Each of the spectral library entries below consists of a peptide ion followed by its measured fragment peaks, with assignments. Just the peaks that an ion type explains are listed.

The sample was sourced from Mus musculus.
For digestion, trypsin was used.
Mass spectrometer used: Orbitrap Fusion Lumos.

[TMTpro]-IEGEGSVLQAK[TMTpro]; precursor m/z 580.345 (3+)
(859.447, 1.00) "b6-H2O",
(451.319, 1.00) "y1",
(877.457, 0.85) "b6",
(522.356, 0.82) "y2",
(633.388, 0.40) "y3-NH3",
(976.525, 0.35) "b7",
(733.404, 0.34) "b4",
(650.415, 0.34) "y3",
(790.425, 0.33) "b5",
(547.340, 0.33) "b2",
(305.214, 0.28) "cleaved tag",
(604.362, 0.26) "b3",
(849.463, 0.21) "a6",
(958.515, 0.21) "b7-H2O",
(763.499, 0.15) "y4",
(948.531, 0.13) "a7",
(242.149, 0.10) "internal LQ",
(187.071, 0.09) "internal EG",
(390.303, 0.09) "a1",
(1089.609, 0.07) "b8",
(632.403, 0.06) "y3-H2O",
(505.330, 0.04) "y2-NH3",
(705.411, 0.04) "a4"
How sure: 0.99

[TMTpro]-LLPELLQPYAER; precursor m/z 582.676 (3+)
(635.314, 1.00) "y5",
(757.477, 0.87) "b4",
(531.382, 0.84) "b2",
(418.298, 0.47) "b1",
(870.560, 0.31) "b5",
(763.372, 0.22) "y6",
(175.119, 0.17) "y1",
(876.455, 0.16) "y7",
(746.347, 0.15) "y6-NH3",
(538.261, 0.13) "y4",
(745.362, 0.13) "y6-H2O",
(227.102, 0.12) "internal PE",
(136.075, 0.11) "Imm-Y",
(729.482, 0.09) "a4",
(375.198, 0.08) "y3",
(390.303, 0.08) "a1",
(305.214, 0.08) "cleaved tag",
(618.288, 0.07) "y5-NH3",
(842.565, 0.07) "a5",
(261.123, 0.06) "y4-NH3^2",
(332.160, 0.06) "internal PYA",
(989.538, 0.06) "y8",
(340.186, 0.05) "internal LPE",
(628.435, 0.05) "b3",
(199.107, 0.05) "internal PE-CO",
(983.644, 0.04) "b6",
(358.172, 0.04) "y3-NH3",
(242.150, 0.04) "internal LQ",
(503.387, 0.04) "a2",
(304.161, 0.03) "y2",
(461.203, 0.03) "internal PYAE",
(158.092, 0.02) "y1-NH3",
(287.135, 0.02) "y2-NH3",
(201.087, 0.02) "internal AE",
(235.107, 0.02) "internal YA",
(1118.580, 0.02) "y9",
(521.235, 0.02) "y4-NH3",
(364.150, 0.02) "internal YAE"
How sure: 0.99